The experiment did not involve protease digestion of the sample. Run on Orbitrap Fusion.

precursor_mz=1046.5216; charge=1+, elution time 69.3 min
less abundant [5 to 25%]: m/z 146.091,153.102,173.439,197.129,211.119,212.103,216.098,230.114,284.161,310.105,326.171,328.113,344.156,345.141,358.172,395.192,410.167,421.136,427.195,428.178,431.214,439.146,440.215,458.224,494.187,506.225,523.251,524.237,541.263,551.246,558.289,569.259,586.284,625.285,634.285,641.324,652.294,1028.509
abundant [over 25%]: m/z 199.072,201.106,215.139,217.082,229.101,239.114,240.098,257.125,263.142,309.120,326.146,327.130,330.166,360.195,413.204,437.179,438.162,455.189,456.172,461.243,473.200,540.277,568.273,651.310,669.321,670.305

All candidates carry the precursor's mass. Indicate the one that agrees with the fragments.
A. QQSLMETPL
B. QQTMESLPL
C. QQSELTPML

C.

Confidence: firm
Assigned peaks: b_4-H2O (455.189) | int QSE-H2O (327.130) | y_3 (360.195) | b_5-H2O (568.273) | b_4-NH3 (456.172) | b_2 (257.125) | b_6-H2O (669.321) | b_6-NH3 (670.305) | int SEL (330.166) | b_4 (473.200) | y_4 (461.243) | y_2 (263.142) | int QSE (345.141) | int SELT (431.214) | b_5 (586.284) | parent-H2O (1028.509) | b_3 (344.156) | a_5 (558.289) | b_5-NH3 (569.259) | int QSEL (458.224)